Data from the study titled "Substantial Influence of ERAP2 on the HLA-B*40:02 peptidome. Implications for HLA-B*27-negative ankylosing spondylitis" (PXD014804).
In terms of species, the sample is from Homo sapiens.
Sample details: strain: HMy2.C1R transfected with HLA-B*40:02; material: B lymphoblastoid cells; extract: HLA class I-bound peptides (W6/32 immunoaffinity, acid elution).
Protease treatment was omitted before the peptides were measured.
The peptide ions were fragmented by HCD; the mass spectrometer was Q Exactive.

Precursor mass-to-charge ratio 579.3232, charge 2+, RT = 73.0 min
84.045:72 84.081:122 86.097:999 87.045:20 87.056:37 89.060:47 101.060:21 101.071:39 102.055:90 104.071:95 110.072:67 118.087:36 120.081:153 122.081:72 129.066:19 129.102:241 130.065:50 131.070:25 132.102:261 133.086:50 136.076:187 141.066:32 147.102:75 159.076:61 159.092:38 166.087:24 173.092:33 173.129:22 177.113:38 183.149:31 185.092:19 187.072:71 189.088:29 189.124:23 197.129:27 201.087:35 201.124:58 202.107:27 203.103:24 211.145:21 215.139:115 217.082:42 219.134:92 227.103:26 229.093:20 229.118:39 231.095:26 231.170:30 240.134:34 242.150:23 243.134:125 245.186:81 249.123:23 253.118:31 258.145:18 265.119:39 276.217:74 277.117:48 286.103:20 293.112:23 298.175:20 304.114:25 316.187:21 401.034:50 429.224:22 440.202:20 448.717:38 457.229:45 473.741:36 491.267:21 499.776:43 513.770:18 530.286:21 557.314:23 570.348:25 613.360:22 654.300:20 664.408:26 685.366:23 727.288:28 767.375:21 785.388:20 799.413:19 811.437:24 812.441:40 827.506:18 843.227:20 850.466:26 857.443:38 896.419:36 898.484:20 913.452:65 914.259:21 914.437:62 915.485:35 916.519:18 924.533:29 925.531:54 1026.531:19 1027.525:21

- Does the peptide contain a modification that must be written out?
  No.

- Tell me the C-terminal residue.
  Leucine or isoleucine, written L/I.

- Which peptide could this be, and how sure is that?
  LEKWQNNLL (90%)

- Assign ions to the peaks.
  immonium E-H2O: 84.05
immonium K-NH3: 84.08
immonium L/I: 86.10
immonium N: 87.06
immonium Q: 101.07
immonium E: 102.06
y1: 132.10
immonium W: 159.09
a2: 215.14
b2: 243.13
y2: 245.19
b7-NH3++: 448.72
b7++: 457.23
b8++: 513.77
b5: 685.37
b6: 799.41
b7-NH3: 896.42
y7-NH3: 898.48
b7: 913.45
b8: 1026.53
y8-NH3: 1027.53